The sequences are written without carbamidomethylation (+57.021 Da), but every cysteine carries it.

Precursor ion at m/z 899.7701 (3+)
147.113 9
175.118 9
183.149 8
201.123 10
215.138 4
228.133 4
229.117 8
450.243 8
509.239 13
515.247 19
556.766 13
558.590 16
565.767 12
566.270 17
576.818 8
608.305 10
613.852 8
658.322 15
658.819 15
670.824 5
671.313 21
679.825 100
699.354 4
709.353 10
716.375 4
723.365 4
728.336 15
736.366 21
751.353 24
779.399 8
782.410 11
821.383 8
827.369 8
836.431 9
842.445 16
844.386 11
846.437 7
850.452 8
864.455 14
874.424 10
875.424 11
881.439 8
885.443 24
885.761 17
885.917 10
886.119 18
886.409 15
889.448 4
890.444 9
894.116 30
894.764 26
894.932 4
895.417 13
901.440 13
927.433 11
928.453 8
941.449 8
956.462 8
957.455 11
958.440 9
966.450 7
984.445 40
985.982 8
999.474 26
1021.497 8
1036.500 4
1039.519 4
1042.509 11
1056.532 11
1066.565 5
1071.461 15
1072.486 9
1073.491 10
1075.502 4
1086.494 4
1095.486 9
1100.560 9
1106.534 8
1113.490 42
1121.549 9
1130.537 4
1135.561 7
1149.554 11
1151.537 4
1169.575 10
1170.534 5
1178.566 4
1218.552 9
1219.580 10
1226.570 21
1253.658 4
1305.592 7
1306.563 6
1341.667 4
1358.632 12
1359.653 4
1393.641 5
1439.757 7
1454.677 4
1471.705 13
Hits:
#1 [+43.0058]-ALNEHHVNATLDLIEGSMTVCTTK 0.99
Molecular formula: C112H185N33O40S2
Theoretical neutral mass: 2696.2898 Da
Error: -0.5 ppm
Matched intensity: 37%
Observed mass: 2696.288 Da
Residues whose order the peaks leave open: A1-L2, E4-N8, S17-M18, C21-T23
Annotation:
- y1+, 147.113
- b2+, 228.133
- y4+, 509.239
- b9++, 515.247
- b10-H2O++, 556.766
- b10++, 565.767
- y5+, 608.305
- b12-H2O++, 670.824
- b12-NH3++, 671.313
- b12++, 679.825
- y6+, 709.353
- b13++, 736.366
- b7-NH3+, 827.369
- y8+, 927.433
- b8+, 958.440
- y9+, 984.445
- b18-H2O++, 985.982
- b19-H2O++, 1036.500
- y10-H2O+, 1095.486
- y10+, 1113.490
- b10+, 1130.537
- y21-H2O++, 1169.575
- y21++, 1178.566
- y11+, 1226.570
- b12+, 1358.632
- y13+, 1454.677
- b13+, 1471.705

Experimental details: Organism of origin: Homo sapiens. Sample conditions: strain: NB4; material: cells; medium: RPMI-1640; method: label-free nanoLC-MS/MS, Q Exactive, Top10 HCD. The proteins had been digested by trypsin. Fragmentation: HCD.